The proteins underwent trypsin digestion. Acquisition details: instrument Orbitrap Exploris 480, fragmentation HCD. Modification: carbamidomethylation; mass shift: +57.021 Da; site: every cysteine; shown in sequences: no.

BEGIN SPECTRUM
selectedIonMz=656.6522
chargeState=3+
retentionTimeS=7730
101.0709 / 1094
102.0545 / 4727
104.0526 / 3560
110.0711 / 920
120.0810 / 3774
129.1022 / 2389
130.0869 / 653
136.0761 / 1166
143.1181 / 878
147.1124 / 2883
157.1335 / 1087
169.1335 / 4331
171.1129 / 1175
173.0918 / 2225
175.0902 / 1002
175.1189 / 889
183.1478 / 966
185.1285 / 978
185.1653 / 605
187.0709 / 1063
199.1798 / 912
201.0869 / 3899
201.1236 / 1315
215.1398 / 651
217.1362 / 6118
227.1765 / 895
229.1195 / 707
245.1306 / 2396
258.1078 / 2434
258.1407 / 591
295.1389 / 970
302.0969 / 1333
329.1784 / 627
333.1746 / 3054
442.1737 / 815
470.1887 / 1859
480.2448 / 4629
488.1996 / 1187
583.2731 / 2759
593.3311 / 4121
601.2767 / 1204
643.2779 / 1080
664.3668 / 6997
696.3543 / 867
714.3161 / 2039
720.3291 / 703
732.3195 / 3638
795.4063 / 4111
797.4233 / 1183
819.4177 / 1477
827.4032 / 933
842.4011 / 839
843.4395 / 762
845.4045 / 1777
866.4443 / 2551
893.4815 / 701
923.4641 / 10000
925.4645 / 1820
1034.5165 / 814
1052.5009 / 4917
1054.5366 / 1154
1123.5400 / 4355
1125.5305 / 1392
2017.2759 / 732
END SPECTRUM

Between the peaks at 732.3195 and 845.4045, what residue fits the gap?
Subtraction gives 113.0850, which matches the residue mass of leucine or isoleucine (L/I) (113.0841).

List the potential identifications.
LMSVDDAIAEGAMALFGEK
Confidence in the match: 99%
Competing matches: -

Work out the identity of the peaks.
923.4641 y_9; 664.3668 y_6; 217.1362 a_2; 1052.5009 y_10; 102.0545 imm. E; 480.2448 y_4; 1123.5400 y_11; 593.3311 y_5; 795.4063 y_7; 201.0869 internal AE; 120.0810 imm. F; 732.3195 b_7; 104.0526 imm. M; 333.1746 y_3; 147.1124 y_1; 866.4443 y_8; 258.1078 internal AEG; 245.1306 b_2; 129.1022 y_1-H2O; 173.0918 internal AE-CO; 714.3161 b_7-H2O; 845.4045 b_8; 302.0969 internal DDA; 157.1335 internal AI-CO; 643.2779 b_6-H2O; 187.0709 internal DA; 185.1285 internal AI; 827.4032 b_8-H2O; 130.0869 y_1-NH3; 258.1407 y_2-H2O

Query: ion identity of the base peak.
The signal at m/z 923.4641 corresponds to y_9, namely the last 9 residues (GAMALFGEK), charge 1+.

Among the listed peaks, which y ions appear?
y1, y3, y4, y5, y6, y7, y8, y9, y10 and y11.

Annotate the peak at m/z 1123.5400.
mz=1123.5400; ion=y_11; description=the last 11 residues (AEGAMALFGEK), charge 1+